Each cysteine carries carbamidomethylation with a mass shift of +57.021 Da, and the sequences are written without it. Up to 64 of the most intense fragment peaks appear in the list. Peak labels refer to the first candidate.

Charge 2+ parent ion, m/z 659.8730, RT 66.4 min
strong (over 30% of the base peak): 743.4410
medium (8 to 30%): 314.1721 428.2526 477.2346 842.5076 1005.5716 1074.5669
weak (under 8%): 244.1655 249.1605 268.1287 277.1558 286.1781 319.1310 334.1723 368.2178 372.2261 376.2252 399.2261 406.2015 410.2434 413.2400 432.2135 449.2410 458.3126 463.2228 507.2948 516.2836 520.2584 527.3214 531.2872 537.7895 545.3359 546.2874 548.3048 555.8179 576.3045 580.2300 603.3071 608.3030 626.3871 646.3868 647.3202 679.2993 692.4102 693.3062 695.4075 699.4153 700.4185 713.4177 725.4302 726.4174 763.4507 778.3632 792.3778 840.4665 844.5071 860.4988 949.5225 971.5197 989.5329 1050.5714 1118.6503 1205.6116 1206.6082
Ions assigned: y_4 (458.3126) | y_5 +S (545.3359) | y_6 +T (646.3868) | y_7 +P (743.4410) | y_7 2+ (372.2261) | y_8 +V (842.5076) | y_9 +Y (1005.5716) | y_10 +I (1118.6503) | b_3 +AEI (314.1721) | b_4 +Y (477.2346) | b_5 +V (576.3045) | y_5-H2O (527.3214) | y_7-H2O (725.4302) | y_7-NH3 (726.4174) | y_8-NH3 2+ (413.2400) | a_3 (286.1781) | a_4 (449.2410) | a_5 (548.3048) | internal-IY-CO (249.1605) | internal-IY (277.1558) | internal-IYV (376.2252) | internal-PTSL (399.2261)
Possible identities: {"AEIYVPTSLIGR": "almost certain"}
Modifications: none
Order not fixed by the main ion series: A1-E2, L9-R12

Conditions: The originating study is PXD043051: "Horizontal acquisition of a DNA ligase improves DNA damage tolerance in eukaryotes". The sample was sourced from Adineta vaga. Recorded for this sample: material: whole animal soluble protein extract. For digestion, trypsin was used. Note that the instrument was timsTOF Pro.